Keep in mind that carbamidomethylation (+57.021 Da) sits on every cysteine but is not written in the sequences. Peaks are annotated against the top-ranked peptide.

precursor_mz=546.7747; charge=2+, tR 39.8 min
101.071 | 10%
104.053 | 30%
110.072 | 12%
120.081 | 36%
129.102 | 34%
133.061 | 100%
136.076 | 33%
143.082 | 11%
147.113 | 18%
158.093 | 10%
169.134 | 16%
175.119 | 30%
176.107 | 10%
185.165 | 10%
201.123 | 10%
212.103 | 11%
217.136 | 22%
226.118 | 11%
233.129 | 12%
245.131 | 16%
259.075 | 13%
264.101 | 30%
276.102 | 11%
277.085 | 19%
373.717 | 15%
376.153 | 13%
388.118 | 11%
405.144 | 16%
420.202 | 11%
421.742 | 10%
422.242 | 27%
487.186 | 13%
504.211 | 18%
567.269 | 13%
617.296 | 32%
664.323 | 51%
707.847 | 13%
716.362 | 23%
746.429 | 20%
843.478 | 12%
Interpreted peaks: 133.061: y1+; 264.101: y2+; 617.296: b5+; 716.362: b6+; 185.165: a2+; 376.153: M(ox)EV internal; 405.144: QM(ox)E internal; 504.211: VQM(ox)E internal; 101.071: Q immonium; 104.053: M immonium
Call: LVQM(ox)EVLMN (very strong, 99%)
Modified residues: oxidation on M4
Elemental formula: C46H81N11O15S2
Precursor error: -0.6 ppm
Intensity explained: 35%
Neutral mass: 1091.535 Da

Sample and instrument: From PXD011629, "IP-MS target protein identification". Enzymatic digestion was performed using trypsin. The fragmentation method was HCD.